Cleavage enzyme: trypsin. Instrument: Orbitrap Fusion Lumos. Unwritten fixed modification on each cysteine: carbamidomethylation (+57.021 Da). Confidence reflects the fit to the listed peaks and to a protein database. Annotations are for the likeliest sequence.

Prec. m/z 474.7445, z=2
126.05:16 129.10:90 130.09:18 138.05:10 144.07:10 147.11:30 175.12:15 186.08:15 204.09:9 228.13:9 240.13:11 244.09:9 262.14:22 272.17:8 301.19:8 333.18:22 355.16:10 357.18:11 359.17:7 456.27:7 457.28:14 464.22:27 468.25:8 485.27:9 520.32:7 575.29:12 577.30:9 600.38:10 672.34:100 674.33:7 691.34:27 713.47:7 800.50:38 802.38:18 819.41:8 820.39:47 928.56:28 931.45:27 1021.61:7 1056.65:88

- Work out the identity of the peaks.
  147.11: y1 +K
464.22: y4 +GEM
577.30: y5 +L
691.34: y7 +GG
820.39: y8 +Q[Deamidated]
485.27: b5
802.38: b8 +GEM
129.10: y1-H2O
130.09: y1-NH3
240.13: b2-H2O
355.16: b4-NH3
468.25: b5-NH3
457.28: a5
228.13: int(GGL)
244.09: int(Q[Deamidated]GG)
357.18: int(Q[Deamidated]GGL)

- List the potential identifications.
    KQ[Deamidated]GGLGEMK	0.99

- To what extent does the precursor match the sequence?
  Taking 474.7446 as the calculated m/z, the error equals -0.2 ppm.

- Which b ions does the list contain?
  b5 and b8.

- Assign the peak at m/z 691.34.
  At m/z 691.34 the ion is y7, which denotes the last 7 residues (GGLGEMK), charge 1+.

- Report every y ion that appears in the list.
  y1, y4, y5, y7 and y8.